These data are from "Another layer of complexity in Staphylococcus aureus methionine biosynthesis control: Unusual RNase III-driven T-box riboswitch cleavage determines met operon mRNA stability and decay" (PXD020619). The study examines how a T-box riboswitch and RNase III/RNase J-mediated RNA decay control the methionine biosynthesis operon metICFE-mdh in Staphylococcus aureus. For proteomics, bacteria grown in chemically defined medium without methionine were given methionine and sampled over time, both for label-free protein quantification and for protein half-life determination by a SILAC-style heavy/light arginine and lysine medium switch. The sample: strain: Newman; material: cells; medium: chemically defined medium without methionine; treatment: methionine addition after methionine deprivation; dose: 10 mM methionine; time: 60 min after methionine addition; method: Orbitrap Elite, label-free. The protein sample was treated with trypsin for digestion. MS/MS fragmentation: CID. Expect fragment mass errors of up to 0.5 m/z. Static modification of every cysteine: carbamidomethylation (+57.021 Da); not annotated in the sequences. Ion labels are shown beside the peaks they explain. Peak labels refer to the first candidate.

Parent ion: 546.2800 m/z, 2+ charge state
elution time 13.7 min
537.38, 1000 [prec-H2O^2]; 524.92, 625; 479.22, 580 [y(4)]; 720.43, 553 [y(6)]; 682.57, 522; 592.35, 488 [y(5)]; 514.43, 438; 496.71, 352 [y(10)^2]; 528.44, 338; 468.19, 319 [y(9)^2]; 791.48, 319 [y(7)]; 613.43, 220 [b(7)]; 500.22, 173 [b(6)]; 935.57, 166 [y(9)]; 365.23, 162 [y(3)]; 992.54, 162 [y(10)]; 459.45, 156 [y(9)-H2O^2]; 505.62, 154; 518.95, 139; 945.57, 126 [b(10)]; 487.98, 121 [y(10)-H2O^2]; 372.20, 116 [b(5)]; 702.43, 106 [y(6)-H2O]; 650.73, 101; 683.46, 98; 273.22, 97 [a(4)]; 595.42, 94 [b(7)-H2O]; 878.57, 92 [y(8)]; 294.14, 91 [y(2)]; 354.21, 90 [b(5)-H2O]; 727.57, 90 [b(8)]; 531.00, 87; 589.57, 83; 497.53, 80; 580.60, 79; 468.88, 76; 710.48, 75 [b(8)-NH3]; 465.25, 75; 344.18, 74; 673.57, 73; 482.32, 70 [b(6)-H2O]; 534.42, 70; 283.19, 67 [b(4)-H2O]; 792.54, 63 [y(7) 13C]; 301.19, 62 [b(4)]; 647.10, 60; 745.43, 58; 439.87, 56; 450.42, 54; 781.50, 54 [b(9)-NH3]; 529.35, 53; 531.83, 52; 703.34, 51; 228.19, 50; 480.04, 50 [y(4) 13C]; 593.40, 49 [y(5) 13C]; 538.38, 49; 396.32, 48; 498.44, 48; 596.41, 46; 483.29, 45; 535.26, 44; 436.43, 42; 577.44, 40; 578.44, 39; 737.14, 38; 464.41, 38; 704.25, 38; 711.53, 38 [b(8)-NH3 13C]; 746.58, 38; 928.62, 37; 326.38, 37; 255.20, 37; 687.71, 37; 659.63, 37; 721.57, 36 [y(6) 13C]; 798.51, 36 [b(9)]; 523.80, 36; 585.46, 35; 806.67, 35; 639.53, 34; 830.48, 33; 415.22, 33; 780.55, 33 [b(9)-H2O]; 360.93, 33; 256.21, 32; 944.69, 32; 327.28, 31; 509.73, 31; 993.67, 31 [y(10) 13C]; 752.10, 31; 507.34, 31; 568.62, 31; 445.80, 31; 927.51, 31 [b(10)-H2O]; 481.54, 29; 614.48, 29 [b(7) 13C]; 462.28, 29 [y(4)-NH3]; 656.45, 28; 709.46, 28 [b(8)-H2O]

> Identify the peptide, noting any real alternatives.
VGGSAQINAM(ox)K
Posterior probability: 99%

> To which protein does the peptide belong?
ATP synthase subunit alpha (atpA, A6QIU9), residues 366 to 376.

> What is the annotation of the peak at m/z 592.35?
At m/z 592.35: y(5), corresponding to the last 5 residues (INAMK), charge 1+.

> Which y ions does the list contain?
y2, y3, y4, y5, y6, y7, y8, y9 and y10.

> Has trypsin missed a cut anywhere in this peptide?
No missed sites.